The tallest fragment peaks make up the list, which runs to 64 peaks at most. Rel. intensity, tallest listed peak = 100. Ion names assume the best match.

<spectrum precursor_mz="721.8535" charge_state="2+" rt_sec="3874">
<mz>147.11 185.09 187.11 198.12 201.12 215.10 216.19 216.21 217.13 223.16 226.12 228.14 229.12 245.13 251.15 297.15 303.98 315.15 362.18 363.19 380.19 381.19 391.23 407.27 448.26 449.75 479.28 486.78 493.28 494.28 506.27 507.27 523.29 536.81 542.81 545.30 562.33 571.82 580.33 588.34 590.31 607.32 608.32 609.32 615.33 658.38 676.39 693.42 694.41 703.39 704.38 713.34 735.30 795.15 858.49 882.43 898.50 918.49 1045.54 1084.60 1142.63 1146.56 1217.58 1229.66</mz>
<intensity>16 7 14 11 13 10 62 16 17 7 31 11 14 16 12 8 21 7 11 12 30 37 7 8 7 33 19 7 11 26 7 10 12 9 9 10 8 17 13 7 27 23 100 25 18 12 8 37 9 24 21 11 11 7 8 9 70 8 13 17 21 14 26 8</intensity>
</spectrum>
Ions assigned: {"y1 +K": 147.11, "y3 +ML": 391.23, "y4 +D": 506.27, "y7 +YNV": 882.43, "y9 +TY": 1146.56, "y10 +A": 1217.58, "b2 +PQ": 226.12, "b3 +A": 297.15, "b4-H2O": 380.19, "a2": 198.12, "p-NH3++": 713.34}
Match: PQATYYNVDMLK (prob. 99%)
PTMs: none
Chemical formula: C65H99N15O20S
Calculated monoisotopic mass: 1441.6912 Da
Explained intensity: 15%
Backbone bonds with an ion: 6 of 11
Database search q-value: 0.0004
Species: Bos taurus
Measured neutral mass: 1441.692 Da

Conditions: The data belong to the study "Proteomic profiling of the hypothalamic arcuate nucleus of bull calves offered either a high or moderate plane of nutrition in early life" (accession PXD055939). organism=Bos taurus. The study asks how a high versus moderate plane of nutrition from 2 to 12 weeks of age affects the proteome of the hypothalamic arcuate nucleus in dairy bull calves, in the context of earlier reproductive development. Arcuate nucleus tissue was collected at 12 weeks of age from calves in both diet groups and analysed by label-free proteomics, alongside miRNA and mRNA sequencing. The sample: material: hypothalamic arcuate nucleus. The enzyme used for digestion was trypsin. Acquisition: HCD on Q Exactive HF.